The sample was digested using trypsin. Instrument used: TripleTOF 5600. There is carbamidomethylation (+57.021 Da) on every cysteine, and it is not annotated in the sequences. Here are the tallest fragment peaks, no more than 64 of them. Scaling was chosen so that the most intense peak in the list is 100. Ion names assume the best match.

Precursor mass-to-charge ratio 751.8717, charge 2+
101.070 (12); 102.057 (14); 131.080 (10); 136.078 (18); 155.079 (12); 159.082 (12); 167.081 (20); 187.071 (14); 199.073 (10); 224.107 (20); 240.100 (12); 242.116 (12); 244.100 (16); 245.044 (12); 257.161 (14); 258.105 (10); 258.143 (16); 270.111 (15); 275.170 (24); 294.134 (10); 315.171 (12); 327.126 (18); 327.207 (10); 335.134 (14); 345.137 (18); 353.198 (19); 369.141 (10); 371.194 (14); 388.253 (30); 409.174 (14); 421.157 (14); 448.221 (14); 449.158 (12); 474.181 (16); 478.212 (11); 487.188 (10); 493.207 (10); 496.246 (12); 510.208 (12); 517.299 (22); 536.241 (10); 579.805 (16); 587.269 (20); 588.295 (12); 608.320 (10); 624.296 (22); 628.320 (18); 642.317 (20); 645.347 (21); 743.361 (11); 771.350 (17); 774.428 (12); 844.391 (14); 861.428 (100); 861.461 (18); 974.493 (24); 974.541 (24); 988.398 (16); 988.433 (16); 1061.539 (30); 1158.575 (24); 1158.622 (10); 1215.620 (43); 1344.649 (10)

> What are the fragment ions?
* 275.170 = y2 +QK
* 388.253 = y3 +L
* 517.299 = y4 +E
* 645.347 = y5 +Q
* 861.428 = y7 +SE
* 1061.539 = y9 +SL
* 1158.622 = y10 +P
* 579.805 = y10^2
* 1215.620 = y11 +G
* 608.320 = y11^2
* 1344.649 = y12 +E
* 345.137 = b4
* 642.317 = b7 +PSL
* 257.161 = y2-18
* 258.143 = y2-17
* 628.320 = y5-17
* 844.391 = y7-17
* 270.111 = b3-18
* 327.126 = b4-18
* 624.296 = b7-18
* 131.080 = a2
* 743.361 = prec-17^2
* 155.079 = internal-GP
* 187.071 = internal-GE
* 258.105 = internal-EQ
* 371.194 = internal-QEL
* 474.181 = internal-SEQE
* 101.070 = Imm-Q

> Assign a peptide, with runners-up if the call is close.
TGEGPSLSEQELQK (prob. 99%)

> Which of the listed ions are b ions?
b4 and b7.

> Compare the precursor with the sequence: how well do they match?
Theoretical m/z = 751.8703, thus error = +1.9 ppm.

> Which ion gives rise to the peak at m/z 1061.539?
Peak m/z 1061.539 -> y9: the last 9 residues (SLSEQELQK), charge 1+.

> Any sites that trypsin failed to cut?
None were missed.